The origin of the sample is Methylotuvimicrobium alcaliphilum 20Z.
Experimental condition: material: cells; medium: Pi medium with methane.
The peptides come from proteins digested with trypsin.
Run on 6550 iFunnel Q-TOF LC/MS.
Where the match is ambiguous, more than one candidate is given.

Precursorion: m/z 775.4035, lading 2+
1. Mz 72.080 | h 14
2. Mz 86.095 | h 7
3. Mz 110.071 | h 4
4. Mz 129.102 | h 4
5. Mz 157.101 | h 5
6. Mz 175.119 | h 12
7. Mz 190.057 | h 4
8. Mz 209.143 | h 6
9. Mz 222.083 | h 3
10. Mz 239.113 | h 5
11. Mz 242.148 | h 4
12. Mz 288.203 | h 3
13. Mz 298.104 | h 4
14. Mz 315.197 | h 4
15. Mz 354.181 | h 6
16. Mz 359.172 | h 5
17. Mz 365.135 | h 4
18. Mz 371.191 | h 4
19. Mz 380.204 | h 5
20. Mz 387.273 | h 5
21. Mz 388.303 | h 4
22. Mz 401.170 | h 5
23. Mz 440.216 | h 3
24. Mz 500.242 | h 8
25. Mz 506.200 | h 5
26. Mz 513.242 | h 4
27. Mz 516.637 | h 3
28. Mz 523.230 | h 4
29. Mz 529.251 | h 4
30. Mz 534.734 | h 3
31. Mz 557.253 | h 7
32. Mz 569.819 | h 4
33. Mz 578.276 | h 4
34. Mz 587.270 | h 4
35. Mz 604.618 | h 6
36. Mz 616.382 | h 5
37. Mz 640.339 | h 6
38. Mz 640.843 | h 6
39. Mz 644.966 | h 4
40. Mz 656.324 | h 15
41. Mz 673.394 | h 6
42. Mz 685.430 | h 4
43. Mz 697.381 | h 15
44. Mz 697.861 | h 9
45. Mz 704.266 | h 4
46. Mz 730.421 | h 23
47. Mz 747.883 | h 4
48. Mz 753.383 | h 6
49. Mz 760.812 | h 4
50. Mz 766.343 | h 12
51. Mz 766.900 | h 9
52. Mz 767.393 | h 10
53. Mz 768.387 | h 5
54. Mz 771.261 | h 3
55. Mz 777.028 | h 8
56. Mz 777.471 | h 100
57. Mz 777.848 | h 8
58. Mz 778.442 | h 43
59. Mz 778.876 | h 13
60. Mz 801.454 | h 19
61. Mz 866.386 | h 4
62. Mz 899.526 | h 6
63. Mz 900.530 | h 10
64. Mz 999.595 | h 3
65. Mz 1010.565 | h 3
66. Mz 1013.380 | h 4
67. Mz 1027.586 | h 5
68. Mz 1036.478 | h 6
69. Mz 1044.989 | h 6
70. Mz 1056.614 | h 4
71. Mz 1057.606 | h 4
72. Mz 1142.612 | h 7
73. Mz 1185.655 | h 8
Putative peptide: GVNHDQDVGINILR
Chance of being right: 99%
PTMs: none
Monoisotopic mass: 1548.8009 Da
Matched intensity: 17%
Cleavages seen: 7 of 13
Source protein: Chaperonin GroEL (groL, G4SW72)
Protein's organism: Methylotuvimicrobium alcaliphilum
Order not fixed by the main ion series: G1-N3, D7-V8, G9-I12
Peak annotations:
72.080  imm(V)
86.095  imm(L/I)
110.071  imm(H)
129.102  a2
175.119  y1
288.203  y2
506.200  b5-NH3
523.230  b5
640.339  y11 2+
640.843  y11 2+ M+1
685.430  y6
766.900  precursor-NH3 2+
899.526  y8
1010.565  y9-NH3
1027.586  y9
1142.612  y10